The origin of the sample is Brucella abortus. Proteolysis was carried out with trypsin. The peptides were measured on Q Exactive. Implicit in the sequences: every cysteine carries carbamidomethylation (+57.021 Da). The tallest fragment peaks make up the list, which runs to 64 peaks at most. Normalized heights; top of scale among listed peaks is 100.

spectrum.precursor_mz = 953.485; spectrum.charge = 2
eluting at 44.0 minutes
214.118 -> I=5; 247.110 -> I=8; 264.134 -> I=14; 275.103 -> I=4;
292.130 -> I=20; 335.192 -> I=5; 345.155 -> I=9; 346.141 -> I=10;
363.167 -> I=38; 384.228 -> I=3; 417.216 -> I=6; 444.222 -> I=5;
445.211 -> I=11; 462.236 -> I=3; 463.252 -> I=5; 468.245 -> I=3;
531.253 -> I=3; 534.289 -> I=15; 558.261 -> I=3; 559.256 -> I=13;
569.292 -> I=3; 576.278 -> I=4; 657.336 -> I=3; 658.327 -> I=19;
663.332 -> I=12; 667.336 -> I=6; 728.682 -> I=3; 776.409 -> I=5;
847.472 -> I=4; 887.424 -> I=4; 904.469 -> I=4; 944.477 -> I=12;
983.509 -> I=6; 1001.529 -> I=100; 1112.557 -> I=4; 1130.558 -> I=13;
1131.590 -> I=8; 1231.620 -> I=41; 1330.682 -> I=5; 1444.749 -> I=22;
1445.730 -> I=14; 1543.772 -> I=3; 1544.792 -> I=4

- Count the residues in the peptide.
  Residues: 18.

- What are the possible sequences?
  QYAVNVTEPGAIEAQSTK - almost certain, 99%

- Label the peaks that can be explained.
  y10 (1001.529), y12 (1231.620), b3 (363.167), b2 (292.130), b6-NH3 (658.327), y5 (534.289), a2 (264.134), b5-NH3 (559.256), b11 (1130.558), y6 (663.332), precursor-H2O++ (944.477), b4-NH3 (445.211), b3-NH3 (346.141), b3-H2O (345.155), y10-H2O (983.509), internal VN (214.118), y13 (1330.682), y4 (463.252), y3 (335.192), b4-H2O (444.222), b8-H2O (887.424), y9 (904.469), b2-NH3 (275.103), b5 (576.278), internal PGAIE (468.245), b4 (462.236), b6-H2O (657.336)

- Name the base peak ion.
  The signal at m/z 1001.529 corresponds to y10, namely the last 10 residues (PGAIEAQSTK), charge 1+.

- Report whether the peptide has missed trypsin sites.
  No missed sites.

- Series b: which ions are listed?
  b2, b3, b4, b5 and b11.